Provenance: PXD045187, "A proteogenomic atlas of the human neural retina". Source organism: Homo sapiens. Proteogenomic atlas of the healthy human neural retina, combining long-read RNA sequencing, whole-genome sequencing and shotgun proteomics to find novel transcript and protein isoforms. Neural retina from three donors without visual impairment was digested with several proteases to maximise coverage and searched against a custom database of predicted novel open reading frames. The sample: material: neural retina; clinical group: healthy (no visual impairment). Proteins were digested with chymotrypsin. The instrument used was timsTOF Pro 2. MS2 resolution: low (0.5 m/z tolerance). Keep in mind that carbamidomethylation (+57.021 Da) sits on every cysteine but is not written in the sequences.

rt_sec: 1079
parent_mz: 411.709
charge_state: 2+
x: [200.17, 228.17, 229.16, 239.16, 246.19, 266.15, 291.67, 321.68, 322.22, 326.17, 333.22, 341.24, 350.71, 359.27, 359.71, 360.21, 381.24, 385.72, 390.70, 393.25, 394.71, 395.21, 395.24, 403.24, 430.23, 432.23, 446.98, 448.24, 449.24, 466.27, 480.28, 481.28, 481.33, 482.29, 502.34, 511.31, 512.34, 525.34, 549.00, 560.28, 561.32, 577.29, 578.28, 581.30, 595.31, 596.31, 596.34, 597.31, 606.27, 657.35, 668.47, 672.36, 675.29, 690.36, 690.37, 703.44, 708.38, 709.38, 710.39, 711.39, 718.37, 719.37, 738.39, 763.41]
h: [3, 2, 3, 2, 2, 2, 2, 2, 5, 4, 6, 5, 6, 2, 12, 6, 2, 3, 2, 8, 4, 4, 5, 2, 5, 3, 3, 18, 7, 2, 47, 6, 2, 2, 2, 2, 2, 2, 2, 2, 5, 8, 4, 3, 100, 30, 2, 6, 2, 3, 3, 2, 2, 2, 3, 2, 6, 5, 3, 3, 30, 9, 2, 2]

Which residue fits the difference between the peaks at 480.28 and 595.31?
That is a gap of 115.03, so it matches aspartate (D) (residue mass 115.03).

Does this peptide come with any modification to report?
None.

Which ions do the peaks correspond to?
322.22 y2, 393.25 y3, 480.28 y4, 595.31 y5, 708.38 y6, 430.23 b4, 657.35 b6, 577.29 y5-18, 690.37 y6-18, 326.17 b3-17, 200.17 a2, 481.28 y4 13C, 596.31 y5 13C

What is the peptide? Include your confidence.
1) NLDSARF (confident, 99%)

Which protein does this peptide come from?
L-lactate dehydrogenase C chain (LDHC, P07864), residues 164 to 170 (other genes whose proteins hold it: 3).

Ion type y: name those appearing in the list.
y2, y3, y4, y5 and y6.

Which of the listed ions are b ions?
b4 and b6.

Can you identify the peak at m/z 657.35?
The ion at m/z 657.35 is b6, corresponding to the first 6 residues (NLDSAR), charge 1+.